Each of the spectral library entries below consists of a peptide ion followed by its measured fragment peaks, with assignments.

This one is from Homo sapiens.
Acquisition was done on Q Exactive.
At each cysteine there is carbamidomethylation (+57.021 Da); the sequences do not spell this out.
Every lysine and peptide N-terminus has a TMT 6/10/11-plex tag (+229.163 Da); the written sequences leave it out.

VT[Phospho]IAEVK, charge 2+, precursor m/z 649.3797
1063.666/4
1045.650/7
1044.659/5
1042.649/5
1041.649/2
1027.634/5
1024.626/5
970.617/7
901.594/7
842.523/2
824.507/4 (b6-H3PO4)
798.493/5
788.508/14 (y5)
743.448/2
725.441/7 (b5-H3PO4)
695.209/4
675.425/19 (y4)
623.336/5 (b3)
614.408/5
609.400/8
604.387/12 (y3)
600.394/9 (precursor-H3PO4(2+))
596.398/4 (b4-H3PO4)
595.344/2 (a3)
543.370/5
525.359/6 (b3-H3PO4)
504.334/2
497.365/4
487.306/2
475.344/20 (y2)
473.329/5
433.298/5
430.286/5
412.276/27 (b2-H3PO4)
402.291/2
397.168/11
386.261/2
384.281/9
376.276/54 (y1)
369.174/2
343.254/2
317.202/5
299.192/36
248.181/12
230.170/100 (whole tag)
229.167/2
212.139/2
199.108/2
188.160/7
186.153/8
176.160/29
175.156/11
173.150/30
169.097/2
167.082/2
159.133/2
159.092/6
158.136/2
156.123/2
155.126/2
136.076/6
120.081/9
110.072/12
102.055/4 (Imm-E)
Est. probability: 99%

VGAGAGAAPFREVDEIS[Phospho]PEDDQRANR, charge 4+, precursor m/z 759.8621
828.928/7 (b15(2+))
784.452/22 (b8)
764.411/19 (b14(2+))
735.872/11 (precursor-H3PO4(4+) 13C2)
735.621/17 (precursor-H3PO4(4+) 13C)
735.371/8 (precursor-H3PO4(4+))
713.416/22 (b7)
706.333/7 (y12-H3PO4(2+))
697.324/5
642.377/17 (b6)
627.332/5 (y5-NH3)
585.355/5 (b5)
585.271/7 (y10-H3PO4(2+))
560.360/10
550.757/16 (y9(2+))
514.318/9 (b4)
473.329/23
463.307/11
457.298/11 (b3)
437.710/11 (y7(2+))
386.260/9 (b2)
380.197/16 (y6(2+))
376.276/43
360.199/12 (y3)
329.239/27 (b1)
322.683/89 (y5(2+))
314.168/12 (y5-NH3(2+))
313.677/8
301.244/22 (a1)
272.171/10
248.181/71
230.170/100 (whole tag)
227.103/8 (int. PE)
226.118/5
212.103/6
206.197/6
206.189/9
206.180/13
206.171/27
206.157/16
199.108/8 (int. PE-CO)
195.076/6
176.160/9
175.156/6
175.119/52 (y1)
173.150/6
169.134/6
169.097/8 (int. AP)
167.082/12
158.093/6 (y1-NH3)
157.108/5 (y1-H2O)
157.097/5
155.081/7
141.102/6 (int. AP-CO)
138.055/12
136.076/7
120.081/12 (Imm-F)
116.071/6
115.087/8
113.071/7
112.087/14 (Imm-R-NH3)
110.072/19
102.055/12 (Imm-E)
101.071/6 (Imm-Q)
Est. probability: 99%